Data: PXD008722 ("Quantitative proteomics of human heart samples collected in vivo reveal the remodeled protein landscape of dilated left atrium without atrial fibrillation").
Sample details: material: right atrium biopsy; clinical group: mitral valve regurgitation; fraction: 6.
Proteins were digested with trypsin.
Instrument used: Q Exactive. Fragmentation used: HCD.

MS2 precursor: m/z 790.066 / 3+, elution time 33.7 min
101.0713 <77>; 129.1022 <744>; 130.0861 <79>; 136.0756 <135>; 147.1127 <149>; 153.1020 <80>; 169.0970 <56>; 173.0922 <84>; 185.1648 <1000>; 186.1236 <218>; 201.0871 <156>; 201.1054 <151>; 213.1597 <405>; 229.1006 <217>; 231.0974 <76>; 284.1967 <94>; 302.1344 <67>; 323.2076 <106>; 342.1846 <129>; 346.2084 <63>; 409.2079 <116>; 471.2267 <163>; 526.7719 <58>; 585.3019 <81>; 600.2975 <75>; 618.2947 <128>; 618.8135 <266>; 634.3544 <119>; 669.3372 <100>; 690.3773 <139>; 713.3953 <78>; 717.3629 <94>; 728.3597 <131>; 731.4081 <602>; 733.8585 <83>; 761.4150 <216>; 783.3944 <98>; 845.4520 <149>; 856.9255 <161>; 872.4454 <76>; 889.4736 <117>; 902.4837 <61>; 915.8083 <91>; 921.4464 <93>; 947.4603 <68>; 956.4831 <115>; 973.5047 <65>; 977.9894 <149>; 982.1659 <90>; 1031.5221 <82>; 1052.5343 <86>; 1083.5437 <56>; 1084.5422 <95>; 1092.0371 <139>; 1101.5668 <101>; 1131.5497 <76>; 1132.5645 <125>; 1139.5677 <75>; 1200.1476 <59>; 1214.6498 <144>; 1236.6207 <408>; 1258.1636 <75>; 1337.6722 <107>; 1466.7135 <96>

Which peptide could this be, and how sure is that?
GKPMLEFVETPSYQASKEAQK
Reliability: 0.99
Alternatives: n/a

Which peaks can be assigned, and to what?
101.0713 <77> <Imm-Q>; 129.1022 <744> <y1-H2O>; 130.0861 <79> <y1-NH3>; 136.0756 <135> <Imm-Y>; 147.1127 <149> <y1>; 153.1020 <80> <unassigned>; 169.0970 <56> <b2-NH3>; 173.0922 <84> <unassigned>; 185.1648 <1000> <unassigned>; 186.1236 <218> <b2>; 201.0871 <156> <unassigned>; 201.1054 <151> <unassigned>; 213.1597 <405> <unassigned>; 229.1006 <217> <unassigned>; 231.0974 <76> <unassigned>; 284.1967 <94> <unassigned>; 302.1344 <67> <unassigned>; 323.2076 <106> <unassigned>; 342.1846 <129> <int(PML)>; 346.2084 <63> <y3>; 409.2079 <116> <unassigned>; 471.2267 <163> <int(PMLE)>; 526.7719 <58> <y9++>; 585.3019 <81> <unassigned>; 600.2975 <75> <unassigned>; 618.2947 <128> <int(PMLEF)>; 618.8135 <266> <y11++>; 634.3544 <119> <unassigned>; 669.3372 <100> <y12++>; 690.3773 <139> <y6>; 713.3953 <78> <unassigned>; 717.3629 <94> <int(PMLEFV)>; 728.3597 <131> <y19+++>; 731.4081 <602> <unassigned>; 733.8585 <83> <y13++>; 761.4150 <216> <y7>; 783.3944 <98> <y14++>; 845.4520 <149> <unassigned>; 856.9255 <161> <y15++>; 872.4454 <76> <y8-NH3>; 889.4736 <117> <y8>; 902.4837 <61> <b8>; 915.8083 <91> <unassigned>; 921.4464 <93> <y16++>; 947.4603 <68> <unassigned>; 956.4831 <115> <unassigned>; 973.5047 <65> <unassigned>; 977.9894 <149> <y17++>; 982.1659 <90> <unassigned>; 1031.5221 <82> <b9>; 1052.5343 <86> <y9>; 1083.5437 <56> <unassigned>; 1084.5422 <95> <unassigned>; 1092.0371 <139> <y19++>; 1101.5668 <101> <unassigned>; 1131.5497 <76> <unassigned>; 1132.5645 <125> <b10>; 1139.5677 <75> <y10>; 1200.1476 <59> <unassigned>; 1214.6498 <144> <unassigned>; 1236.6207 <408> <y11>; 1258.1636 <75> <unassigned>; 1337.6722 <107> <y12>; 1466.7135 <96> <y13>